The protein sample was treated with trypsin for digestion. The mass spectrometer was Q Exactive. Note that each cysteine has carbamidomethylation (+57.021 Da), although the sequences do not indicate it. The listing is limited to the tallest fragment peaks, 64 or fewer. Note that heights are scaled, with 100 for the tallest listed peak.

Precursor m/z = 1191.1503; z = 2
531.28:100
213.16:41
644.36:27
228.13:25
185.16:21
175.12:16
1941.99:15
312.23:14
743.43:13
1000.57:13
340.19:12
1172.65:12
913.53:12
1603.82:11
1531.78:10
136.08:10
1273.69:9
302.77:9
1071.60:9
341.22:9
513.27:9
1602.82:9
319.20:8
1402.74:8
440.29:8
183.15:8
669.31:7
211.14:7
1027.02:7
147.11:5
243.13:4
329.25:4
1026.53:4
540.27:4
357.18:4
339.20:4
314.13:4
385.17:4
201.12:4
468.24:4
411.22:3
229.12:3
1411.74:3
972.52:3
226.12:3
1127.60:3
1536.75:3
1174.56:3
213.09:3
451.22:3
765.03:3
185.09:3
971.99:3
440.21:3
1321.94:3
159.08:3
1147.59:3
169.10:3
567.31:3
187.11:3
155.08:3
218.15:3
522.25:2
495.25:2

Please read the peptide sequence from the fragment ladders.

The precursor at m/z 1191.1503 with charge 2+ has a neutral mass of 2380.286 Da.

Take water plus a proton (19.018) as the start and read the y series from the C-terminus:
y1 147.11: +128.09 = K
y2 218.15: +71.04 = A
y3 319.20: +101.05 = T
y5 531.28: +212.08 = tentatively D + P, order unknown
y6 644.36: +113.08 = L/I
y7 743.43: +99.07 = V
y9 913.53: +170.10 = tentatively A + V, or G + L/I, order unknown
y10 1000.57: +87.04 = S
y11 1071.60: +71.03 = A
y12 1172.65: +101.05 = T
y13 1273.69: +101.04 = T
y14 1402.74: +129.05 = possibly E
y15 1531.78: +129.04 = E
y16 1602.82: +71.04 = A
y ion 1941.99: +339.17 = a gap, left open
Step from the last y ion to MH+: 439.30 = a gap, left open

b-ion series, N-terminus onward, starting at 1.007 (a proton):
b2 213.16: +212.15 = tentatively L/I + V, order unknown
b3 312.23: +99.07 = V
b4 440.29: +128.06 = Q

Partial sequence: (212.15 Da)VQ(339.17 Da)AE(129.05 Da)TTAS(170.10 Da)VL(212.08 Da)TAK. L stands for leucine or isoleucine, which have the same mass.

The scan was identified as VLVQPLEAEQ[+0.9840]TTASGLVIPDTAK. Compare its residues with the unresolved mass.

VL weighs 212.152, for the gap of 212.15.
PLE weighs 339.179, for the gap of 339.17.
Q[+0.9840] weighs 129.043, for the gap of 129.05.
GL weighs 170.106, for the gap of 170.10.
PD weighs 212.080, for the gap of 212.08.
The peptide's calculated mass is 2380.274 Da.

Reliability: almost certain
Fragment annotation: 531.28 = y5, 213.16 = b2, 644.36 = y6, 228.13 = internal VQ, 185.16 = a2, 1941.99 = y19, 312.23 = b3, 743.43 = y7, 1000.57 = y10, 340.19 = internal PLE, 1172.65 = y12, 913.53 = y9, 1603.82 = y16 13C, 1531.78 = y15, 1273.69 = y13, 1071.60 = y11, 341.22 = internal LVQ, 513.27 = y5-H2O, 1602.82 = y16, 319.20 = y3, 1402.74 = y14, 440.29 = b4, 183.15 = internal PL-CO, 669.31 = internal PLEAEQ[+0.9840], 211.14 = internal PL, 1027.02 = y20-NH3²⁺, 147.11 = y1, 243.13 = internal LE, 1026.53 = y20-H2O²⁺, 540.27 = internal PLEAE, 339.20 = internal QPL, 314.13 = internal PDT, 385.17 = internal PDTA, 201.12 = y2-NH3, 468.24 = internal QPLE, 411.22 = internal PLEA, 226.12 = internal QP, 213.09 = internal PD, 185.09 = internal PD-CO, 159.08 = internal AS, 218.15 = y2